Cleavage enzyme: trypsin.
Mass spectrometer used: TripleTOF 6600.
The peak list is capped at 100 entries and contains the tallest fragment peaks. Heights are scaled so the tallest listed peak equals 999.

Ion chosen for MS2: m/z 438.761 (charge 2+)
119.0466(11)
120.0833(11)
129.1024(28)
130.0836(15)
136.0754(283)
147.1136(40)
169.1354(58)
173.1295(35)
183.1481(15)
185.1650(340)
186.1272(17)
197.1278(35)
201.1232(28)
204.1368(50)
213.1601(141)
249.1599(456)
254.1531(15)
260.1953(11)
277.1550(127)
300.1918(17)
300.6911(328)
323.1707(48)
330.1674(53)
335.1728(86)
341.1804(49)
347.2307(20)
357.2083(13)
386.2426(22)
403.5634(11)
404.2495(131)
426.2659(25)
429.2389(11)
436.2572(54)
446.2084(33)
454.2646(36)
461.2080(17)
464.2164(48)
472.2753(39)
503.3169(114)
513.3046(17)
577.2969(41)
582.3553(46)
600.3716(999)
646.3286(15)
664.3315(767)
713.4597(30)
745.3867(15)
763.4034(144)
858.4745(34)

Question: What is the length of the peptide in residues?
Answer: 8 residues in total.

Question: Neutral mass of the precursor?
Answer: 875.507 Da, i.e. (m/z − 1.00728) × 2.

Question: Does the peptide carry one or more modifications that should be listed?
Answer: The answer is no.

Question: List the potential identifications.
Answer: YLPVGSLK
Confidence: confident, 99%

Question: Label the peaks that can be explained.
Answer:
* 129.1024 = y1-H2O
* 136.0754 = imm. Y
* 147.1136 = y1
* 169.1354 = int. PV-CO
* 173.1295 = int. SL-CO
* 197.1278 = int. PV
* 201.1232 = int. SL
* 249.1599 = a2
* 260.1953 = y2
* 277.1550 = b2
* 300.6911 = y6²⁺
* 341.1804 = int. PVGS
* 347.2307 = y3
* 386.2426 = y4-H2O
* 404.2495 = y4
* 454.2646 = int. PVGSL
* 503.3169 = y5
* 582.3553 = y6-H2O
* 600.3716 = y6
* 713.4597 = y7

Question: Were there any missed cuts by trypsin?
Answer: Zero.

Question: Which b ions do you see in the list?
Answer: b2.

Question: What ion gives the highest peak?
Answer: The identity of the m/z 600.3716 peak is y6: the last 6 residues (PVGSLK), charge 1+.